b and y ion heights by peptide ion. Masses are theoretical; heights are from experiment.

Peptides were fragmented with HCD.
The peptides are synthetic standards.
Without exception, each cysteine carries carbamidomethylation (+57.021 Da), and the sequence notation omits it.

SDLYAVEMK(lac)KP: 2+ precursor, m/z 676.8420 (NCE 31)
116.071/66.2 "y1"
203.066/45.8 "b2"
244.166/64.8 "y2"
316.150/100.0 "b3"
437.739/1.8 "y7++"
444.282/17.0 "y3"
479.214/17.6 "b4"
519.270/0.4 "y8++"
550.251/24.5 "b5"
555.263/1.7 "b9++"
575.322/20.1 "y4"
649.319/12.8 "b6"
704.365/43.6 "y5"
778.362/11.7 "b7"
803.433/32.5 "y6"
874.470/39.8 "y7"
909.402/4.1 "b8"
1037.534/17.0 "y8"
1150.618/1.8 "y9"
1237.613/2.1 "b10"

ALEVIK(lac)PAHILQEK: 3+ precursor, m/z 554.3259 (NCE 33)
147.113/6.8 "y1"
185.128/37.5 "b2"
276.155/3.9 "y2"
314.171/14.2 "b3"
384.224/6.7 "y6++"
404.214/3.4 "y3"
413.239/3.0 "b4"
419.743/2.7 "y7++"
468.269/21.3 "y8++"
517.298/12.1 "y4"
568.327/32.6 "y9++"
624.869/7.8 "y10++"
630.382/7.9 "y5"
674.403/5.1 "y11++"
738.925/4.6 "y12++"
767.441/9.9 "y6"
838.478/6.0 "y7"
935.531/100.0 "y8"
1135.647/12.0 "y9"
1248.731/4.5 "y10"

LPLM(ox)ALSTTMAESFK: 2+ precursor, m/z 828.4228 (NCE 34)
147.113/94.1 "y1"
211.144/100.0 "b2"
294.181/48.4 "y2"
324.228/25.8 "b3"
381.213/46.5 "y3"
471.264/31.6 "b4"
510.256/19.2 "y4"
542.301/22.7 "b5"
581.293/22.3 "y5"
813.381/19.1 "y7"
1001.461/59.7 "y9"
1114.545/14.1 "y10"
1185.582/35.5 "y11"

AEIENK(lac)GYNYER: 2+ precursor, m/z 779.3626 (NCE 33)
175.119/26.3 "y1"
201.087/50.4 "b2"
304.162/9.1 "y2"
314.171/11.9 "b3"
443.214/5.4 "b4"
467.225/11.9 "y3"
501.238/2.8 "y7++"
557.257/2.5 "b5"
558.259/1.7 "y8++"
581.268/21.9 "y4"
679.323/1.3 "y10++"
744.331/16.9 "y5"
757.373/4.6 "b6"
801.353/100.0 "y6"
1001.469/31.3 "y7"
1115.512/51.8 "y8"
1244.554/44.8 "y9"
1254.564/0.7 "b10"
1357.638/13.9 "y10"

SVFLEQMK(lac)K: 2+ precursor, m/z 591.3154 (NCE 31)
147.113/68.9 "y1"
187.108/83.2 "b2"
334.176/51.0 "b3"
347.229/32.3 "y2"
368.189/1.4 "y5++"
447.260/8.8 "b4"
478.269/31.1 "y3"
498.265/9.5 "y7++"
518.263/3.2 "b8++"
547.799/0.9 "y8++"
606.328/24.1 "y4"
704.361/2.4 "b6"
735.371/100.0 "y5"
848.455/63.1 "y6"
995.523/89.6 "y7"
1035.518/1.0 "b8"
1094.591/0.9 "y8"

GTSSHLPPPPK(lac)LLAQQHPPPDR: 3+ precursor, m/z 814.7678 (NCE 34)
175.119/43.9 "y1"
291.156/4.3 "y5++"
389.198/6.2 "b8++"
470.199/45.3 "b5"
484.251/42.6 "y4"
581.304/97.8 "y5"
583.283/66.1 "b6"
586.309/6.0 "b11++"
642.851/5.0 "b12++"
680.336/7.1 "b7"
718.363/23.1 "y6"
777.389/5.1 "b8"
784.931/10.2 "y13++"
833.457/94.2 "y14++"
846.422/5.4 "y7"
881.984/57.5 "y15++"
930.510/100.0 "y16++"
931.500/65.4 "b17++"
974.480/7.2 "y8"
1045.517/17.3 "y9"
1158.601/15.8 "y10"
1271.686/11.7 "y11"
1471.802/5.1 "y12"
1568.854/14.1 "y13"
1665.907/32.9 "y14"

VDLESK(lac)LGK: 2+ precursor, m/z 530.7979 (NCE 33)
147.113/25.9 "y1"
204.134/28.4 "y2"
215.103/62.7 "b2"
317.218/38.2 "y3"
328.187/9.3 "b3"
423.750/3.5 "y7++"
517.334/20.3 "y4"
604.366/100.0 "y5"
733.409/79.3 "y6"
846.493/89.6 "y7"
961.520/99.8 "y8"

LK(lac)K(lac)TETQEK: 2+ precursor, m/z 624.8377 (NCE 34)
147.113/8.1 "y1"
276.155/9.0 "y2"
314.207/32.6 "b2"
404.214/6.5 "y3"
423.234/0.4 "b6++"
468.238/2.7 "y7++"
505.262/21.2 "y4"
514.324/12.5 "b3"
568.296/24.4 "y8++"
615.371/1.3 "b4"
634.304/14.5 "y5"
735.352/59.4 "y6"
744.414/0.9 "b5"
845.461/1.0 "b6"
935.468/100.0 "y7"
1102.563/1.5 "b8"
1135.584/13.3 "y8"

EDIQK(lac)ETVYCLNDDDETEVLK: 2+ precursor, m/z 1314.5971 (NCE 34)
147.113/28.2 "y1"
245.077/100.0 "b2"
260.197/48.9 "y2"
358.161/54.2 "b3"
359.265/42.3 "y3"
486.219/48.1 "b4"
488.308/34.2 "y4"
589.356/67.3 "y5"
686.336/98.7 "b5"
718.398/51.1 "y6"
815.378/39.2 "b6"
833.425/62.7 "y7"
916.426/14.8 "b7"
948.452/73.3 "y8"
1015.494/18.0 "b8"
1063.479/46.9 "y9"
1177.522/96.6 "y10"
1290.606/91.8 "y11"

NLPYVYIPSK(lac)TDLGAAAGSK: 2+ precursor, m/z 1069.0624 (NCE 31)
147.113/1.4 "y1"
228.134/8.1 "b2"
291.166/3.2 "y3"
325.187/9.3 "b3"
362.203/3.4 "y4"
433.241/2.8 "y5"
488.250/7.6 "b4"
504.278/5.0 "y6"
561.299/6.6 "y7"
587.319/12.1 "b5"
637.833/6.8 "y13++"
674.383/7.3 "y8"
694.375/2.9 "y14++"
732.374/0.3 "b12++"
750.382/16.9 "b6"
789.410/2.6 "y9"
817.427/0.7 "b14++"
863.466/10.9 "b7"
888.464/0.2 "b16++"
890.458/4.2 "y10"
955.499/2.6 "y18++"
960.519/0.4 "b8"
1090.574/2.7 "y11"
1177.606/2.8 "y12"
1247.667/0.1 "b10"
1274.659/100.0 "y13"
1387.743/12.5 "y14"
1550.806/16.2 "y15"
1576.826/0.2 "b13"
1633.847/0.1 "b14"
1649.875/2.0 "y16"
1812.938/0.7 "y17"
1909.991/0.6 "y18"